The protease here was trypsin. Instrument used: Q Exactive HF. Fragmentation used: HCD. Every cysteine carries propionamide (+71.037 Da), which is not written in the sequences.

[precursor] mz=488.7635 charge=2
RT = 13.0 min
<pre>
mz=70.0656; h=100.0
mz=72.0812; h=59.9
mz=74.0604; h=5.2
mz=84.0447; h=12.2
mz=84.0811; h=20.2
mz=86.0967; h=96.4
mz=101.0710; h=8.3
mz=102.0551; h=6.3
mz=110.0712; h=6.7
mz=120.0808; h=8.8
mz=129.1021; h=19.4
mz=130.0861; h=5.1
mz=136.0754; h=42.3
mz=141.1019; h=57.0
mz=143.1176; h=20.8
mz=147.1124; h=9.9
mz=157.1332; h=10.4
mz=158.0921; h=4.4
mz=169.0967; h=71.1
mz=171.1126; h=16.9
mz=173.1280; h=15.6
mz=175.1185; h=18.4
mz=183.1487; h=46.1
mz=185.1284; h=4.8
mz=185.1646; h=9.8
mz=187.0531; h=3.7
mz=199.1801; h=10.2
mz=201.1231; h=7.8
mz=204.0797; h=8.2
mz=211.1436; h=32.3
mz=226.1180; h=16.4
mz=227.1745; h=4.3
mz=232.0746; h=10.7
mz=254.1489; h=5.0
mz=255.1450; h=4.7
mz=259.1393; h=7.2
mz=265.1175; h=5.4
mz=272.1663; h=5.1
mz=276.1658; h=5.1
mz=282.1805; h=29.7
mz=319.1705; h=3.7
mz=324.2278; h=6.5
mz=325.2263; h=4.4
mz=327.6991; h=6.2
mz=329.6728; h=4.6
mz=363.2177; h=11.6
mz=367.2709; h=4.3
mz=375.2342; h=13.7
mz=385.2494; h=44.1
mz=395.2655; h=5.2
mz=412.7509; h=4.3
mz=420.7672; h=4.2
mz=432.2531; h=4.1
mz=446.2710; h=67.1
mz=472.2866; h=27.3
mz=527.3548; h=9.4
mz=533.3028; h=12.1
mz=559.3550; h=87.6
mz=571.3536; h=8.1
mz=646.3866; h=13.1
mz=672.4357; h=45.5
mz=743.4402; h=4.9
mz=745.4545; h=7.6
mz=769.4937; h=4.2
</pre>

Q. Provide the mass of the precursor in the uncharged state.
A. First m/z − 1.00728, then × 2: 975.512 Da.

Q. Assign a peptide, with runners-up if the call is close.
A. GCVITISGR - high

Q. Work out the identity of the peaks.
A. immonium V = 72.0812; immonium T = 74.0604; immonium L/I = 86.0967; y1-NH3 = 158.0921; y1 = 175.1185; a2 = 204.0797; b2 = 232.0746; y3 = 319.1705; y4 = 432.2531; y5 = 533.3028; y6 = 646.3866; y7 = 745.4545

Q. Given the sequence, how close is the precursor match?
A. The computed m/z is 488.7659; the error is therefore -4.8 ppm.

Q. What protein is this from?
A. Cytosolic acyl coenzyme A thioester hydrolase (ACOT7, O00154), residues 287 to 295.

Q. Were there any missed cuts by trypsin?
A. No.